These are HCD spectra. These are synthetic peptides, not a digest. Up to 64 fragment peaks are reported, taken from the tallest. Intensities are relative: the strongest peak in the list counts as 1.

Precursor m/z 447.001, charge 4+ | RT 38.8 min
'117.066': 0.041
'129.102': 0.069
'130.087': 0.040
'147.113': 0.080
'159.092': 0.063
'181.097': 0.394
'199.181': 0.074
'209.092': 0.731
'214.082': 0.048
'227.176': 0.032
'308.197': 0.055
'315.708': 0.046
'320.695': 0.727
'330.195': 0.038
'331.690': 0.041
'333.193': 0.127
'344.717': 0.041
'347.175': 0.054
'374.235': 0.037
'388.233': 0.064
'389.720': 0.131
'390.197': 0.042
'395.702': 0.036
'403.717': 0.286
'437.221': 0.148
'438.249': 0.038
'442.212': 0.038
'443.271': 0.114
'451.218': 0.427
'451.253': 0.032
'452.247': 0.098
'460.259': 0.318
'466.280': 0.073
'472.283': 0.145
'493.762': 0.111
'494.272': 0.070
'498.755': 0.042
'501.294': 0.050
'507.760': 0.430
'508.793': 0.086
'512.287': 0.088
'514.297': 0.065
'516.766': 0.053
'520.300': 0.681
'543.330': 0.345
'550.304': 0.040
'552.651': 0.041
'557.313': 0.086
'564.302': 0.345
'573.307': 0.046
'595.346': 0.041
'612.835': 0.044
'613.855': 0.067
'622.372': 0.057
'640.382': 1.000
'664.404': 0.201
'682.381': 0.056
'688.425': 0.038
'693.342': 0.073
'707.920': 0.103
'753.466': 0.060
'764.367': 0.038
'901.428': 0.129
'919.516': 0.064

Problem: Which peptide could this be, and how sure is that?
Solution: EPGSSPARHLLPPLWK
How sure: 99%

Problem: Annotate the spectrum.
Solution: 147.113 y(1), 333.193 y(2), 543.330 y(4), 640.382 y(5), 320.695 y(5)^2, 753.466 y(6), 664.404 y(11)^2, 443.271 y(11)^3, 707.920 y(12)^2, 472.283 y(12)^3, 501.294 y(13)^3, 520.300 y(14)^3, 552.651 y(15)^3, 516.766 b(10)^2, 573.307 b(11)^2, 129.102 y(1)-18, 130.087 y(1)-17, 209.092 b(2)-18, 764.367 b(8)-18, 901.428 b(9)-18, 451.218 b(9)-18^2, 507.760 b(10)-18^2, 564.302 b(11)-18^2, 612.835 b(12)-18^2, 199.181 int LL-28, 227.176 int LL, 308.197 int LPP, 688.425 int PARHLL, 159.092 immonium W

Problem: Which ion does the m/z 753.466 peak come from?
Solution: That's y(6) at m/z 753.466, in other words the last 6 residues (LPPLWK), charge 1+.

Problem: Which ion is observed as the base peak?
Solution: The ion y(5) accounts for m/z 640.382: the last 5 residues (PPLWK), charge 1+.